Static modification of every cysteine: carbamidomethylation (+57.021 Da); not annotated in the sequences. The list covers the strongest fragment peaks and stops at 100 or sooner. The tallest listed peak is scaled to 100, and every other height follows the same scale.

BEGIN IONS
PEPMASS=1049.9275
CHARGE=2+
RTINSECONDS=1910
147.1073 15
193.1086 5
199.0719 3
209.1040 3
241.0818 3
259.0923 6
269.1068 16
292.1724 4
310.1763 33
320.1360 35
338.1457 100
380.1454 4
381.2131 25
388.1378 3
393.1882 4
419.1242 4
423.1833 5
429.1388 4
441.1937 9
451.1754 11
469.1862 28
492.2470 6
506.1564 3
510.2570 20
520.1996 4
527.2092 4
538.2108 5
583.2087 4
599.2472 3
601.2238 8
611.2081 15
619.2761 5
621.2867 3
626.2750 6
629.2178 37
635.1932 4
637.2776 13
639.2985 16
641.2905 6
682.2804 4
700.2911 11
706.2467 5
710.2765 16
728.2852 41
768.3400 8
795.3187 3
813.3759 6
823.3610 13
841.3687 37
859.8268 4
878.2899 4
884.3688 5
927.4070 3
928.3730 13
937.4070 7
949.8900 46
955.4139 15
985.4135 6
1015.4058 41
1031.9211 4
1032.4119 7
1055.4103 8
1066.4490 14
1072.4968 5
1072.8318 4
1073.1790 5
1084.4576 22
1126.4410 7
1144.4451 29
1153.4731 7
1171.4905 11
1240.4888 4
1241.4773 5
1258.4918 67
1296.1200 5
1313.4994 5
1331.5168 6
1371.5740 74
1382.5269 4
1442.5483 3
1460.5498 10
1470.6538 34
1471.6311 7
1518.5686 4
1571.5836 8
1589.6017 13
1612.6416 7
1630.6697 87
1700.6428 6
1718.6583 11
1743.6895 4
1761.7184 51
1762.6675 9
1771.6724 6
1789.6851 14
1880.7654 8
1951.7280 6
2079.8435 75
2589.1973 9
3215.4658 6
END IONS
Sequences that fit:
* EAHMCVLNESCEEEAYK (confidence 99%)
Theoretical neutral mass: 2097.8442 Da; Bonds covered: 15 of 16; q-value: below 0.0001; From protein: 40S ribosomal protein S12 (SMACR_02194, A0A8S8ZUY9); Protein positions: 62-78; Protein's organism: Sordaria macrospora; Order not fixed by the main ion series: Y16-K17
Marked peaks: 338.1457 b3, 1630.6697 y13, 1371.5740 y11, 1258.4918 y10, 1761.7184 y14, 949.8900 y15++, 728.2852 b6, 1015.4058 y8, 841.3687 b7, 629.2178 b5, 320.1360 b3-H2O, 1470.6538 y12, 310.1763 y2, 1144.4451 y9, 469.1862 b4, 381.2131 y3, 1084.4576 b9, 510.2570 y4, 639.2985 y5, 710.2765 b6-H2O, 269.1068 HM internal, 611.2081 b5-H2O, 955.4139 b8, 1066.4490 b9-H2O, 1789.6851 b15, 1589.6017 b13, 928.3730 y7, 823.3610 b7-H2O, 451.1754 b4-H2O, 1171.4905 b10, 700.2911 a6, 1718.6583 b14, 1460.5498 b12, 441.1937 a4, 601.2238 a5, 1880.7654 y15-H2O, 1571.5836 b13-H2O, 768.3400 y6, 1153.4731 b10-H2O, 937.4070 b8-H2O, 1126.4410 y9-H2O, 1771.6724 b15-H2O, 492.2470 y4-H2O, 1331.5168 b11, 985.4135 y16++, 259.0923 EE internal, 1700.6428 b14-H2O, 813.3759 a7, 1313.4994 b11-H2O, 859.8268 b14++, 419.1242 CEE internal, 1743.6895 y14-H2O, 1240.4888 y10-H2O, 429.1388 HMC internal, 1442.5483 b12-H2O, 388.1378 EEE internal, 209.1040 AH internal, 621.2867 y5-H2O, 506.1564 ESCE internal, 241.0818 EE-H2O internal

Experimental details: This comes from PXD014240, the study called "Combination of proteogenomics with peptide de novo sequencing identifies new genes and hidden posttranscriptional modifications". Species sampled: Sordaria macrospora. Sample conditions: strain: R19027 (wild type); genotype: wild type; genome: PRJNA391581; material: mycelium; time: 7 days; medium: BMM liquid medium; method: trypsin digestion, pH 8. The digest was prepared with trypsin.